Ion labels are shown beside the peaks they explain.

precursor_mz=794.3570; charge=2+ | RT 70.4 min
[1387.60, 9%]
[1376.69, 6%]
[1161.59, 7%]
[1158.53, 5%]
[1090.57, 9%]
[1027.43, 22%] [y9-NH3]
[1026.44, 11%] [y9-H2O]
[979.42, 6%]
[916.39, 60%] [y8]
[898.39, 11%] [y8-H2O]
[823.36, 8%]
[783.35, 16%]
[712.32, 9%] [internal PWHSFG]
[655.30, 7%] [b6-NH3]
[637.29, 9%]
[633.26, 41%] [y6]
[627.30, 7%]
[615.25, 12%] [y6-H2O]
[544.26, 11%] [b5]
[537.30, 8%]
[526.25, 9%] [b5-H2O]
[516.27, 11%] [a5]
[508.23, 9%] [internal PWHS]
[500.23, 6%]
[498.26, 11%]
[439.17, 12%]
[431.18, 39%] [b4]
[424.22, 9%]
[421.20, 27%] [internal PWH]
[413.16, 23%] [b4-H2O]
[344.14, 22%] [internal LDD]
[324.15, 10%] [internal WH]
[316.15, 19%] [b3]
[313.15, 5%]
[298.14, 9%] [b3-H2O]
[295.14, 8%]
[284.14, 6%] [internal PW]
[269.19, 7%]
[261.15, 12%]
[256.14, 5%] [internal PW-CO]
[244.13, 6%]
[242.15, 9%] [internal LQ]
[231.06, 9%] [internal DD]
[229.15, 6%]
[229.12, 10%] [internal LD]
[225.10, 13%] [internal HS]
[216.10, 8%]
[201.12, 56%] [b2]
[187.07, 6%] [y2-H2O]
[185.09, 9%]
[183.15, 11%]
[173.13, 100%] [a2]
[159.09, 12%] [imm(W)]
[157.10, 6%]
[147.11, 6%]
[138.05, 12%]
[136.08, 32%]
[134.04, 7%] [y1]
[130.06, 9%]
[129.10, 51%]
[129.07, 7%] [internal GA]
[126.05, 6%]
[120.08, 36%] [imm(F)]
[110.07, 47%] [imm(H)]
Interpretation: SLDDLQPWHSFGAD - very high
Theoretical neutral mass: 1586.7001 Da; Precursor mass error: -0.4 ppm; Share of listed intensity explained: 68%; Cleavages seen: 7 of 13; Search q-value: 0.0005; Source protein: Amyloid-beta precursor protein (APP, P05067); Protein positions: 614-627; Organism: Homo sapiens; Precursor neutral mass: 1586.699 Da; Order not shown by the fragments: S1-L2, P7-W8, H9-A13

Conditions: Origin (species): Homo sapiens. Experimental condition: material: tumor tissue; clinical group: clear cell renal cell carcinoma; extract: HLA class II peptides (Tü39 and L243 immunoprecipitation). The peptides were measured without protease digestion. Instrument: LTQ Orbitrap, HCD.